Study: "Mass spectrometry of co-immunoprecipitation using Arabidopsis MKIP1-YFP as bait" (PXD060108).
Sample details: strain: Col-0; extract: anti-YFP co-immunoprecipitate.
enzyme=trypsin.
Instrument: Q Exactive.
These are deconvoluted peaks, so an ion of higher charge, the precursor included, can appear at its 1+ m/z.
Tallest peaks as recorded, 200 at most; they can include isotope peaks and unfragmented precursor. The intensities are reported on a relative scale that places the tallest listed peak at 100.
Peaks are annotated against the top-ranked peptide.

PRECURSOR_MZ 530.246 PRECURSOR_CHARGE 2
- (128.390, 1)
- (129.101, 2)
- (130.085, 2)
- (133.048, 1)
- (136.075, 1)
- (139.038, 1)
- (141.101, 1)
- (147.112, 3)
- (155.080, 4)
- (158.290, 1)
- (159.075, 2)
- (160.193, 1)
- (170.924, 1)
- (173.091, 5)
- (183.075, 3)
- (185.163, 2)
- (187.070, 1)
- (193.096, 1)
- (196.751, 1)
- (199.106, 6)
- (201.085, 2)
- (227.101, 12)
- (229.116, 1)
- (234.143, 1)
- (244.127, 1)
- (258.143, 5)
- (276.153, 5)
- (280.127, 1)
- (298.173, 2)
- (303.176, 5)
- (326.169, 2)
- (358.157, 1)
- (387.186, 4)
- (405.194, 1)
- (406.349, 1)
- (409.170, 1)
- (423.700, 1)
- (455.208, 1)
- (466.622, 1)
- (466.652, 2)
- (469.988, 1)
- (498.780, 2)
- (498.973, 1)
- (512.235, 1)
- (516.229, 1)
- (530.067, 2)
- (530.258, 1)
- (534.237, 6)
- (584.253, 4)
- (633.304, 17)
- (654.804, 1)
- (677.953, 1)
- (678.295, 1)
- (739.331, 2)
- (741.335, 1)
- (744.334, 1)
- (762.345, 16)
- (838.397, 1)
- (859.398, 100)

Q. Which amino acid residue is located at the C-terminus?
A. That is lysine (K).

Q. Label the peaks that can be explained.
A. 147.112 is y1 +K, 276.153 is y2 +E, 405.194 is y3 +E, 534.237 is y4 +E, 633.304 is y5 +V, 762.345 is y6 +E, 859.398 is y7 +P, 201.085 is b2 +EA, 129.101 is y1-H2O, 130.085 is y1-NH3, 258.143 is y2-H2O, 387.186 is y3-H2O, 516.229 is y4-H2O, 744.334 is y6-H2O, 183.075 is b2-H2O, 280.127 is b3-H2O, 409.170 is b4-H2O, 173.091 is a2, 199.106 is int(PE-CO), 227.101 is int(PE), 229.116 is int(EV), 326.169 is int(PEV), 358.157 is int(EVE), 455.208 is int(PEVE), 584.253 is int(PEVEE)

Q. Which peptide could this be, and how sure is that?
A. EAPEVEEEK [confident, 99%]

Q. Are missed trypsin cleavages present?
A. No, none.

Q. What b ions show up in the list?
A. b2.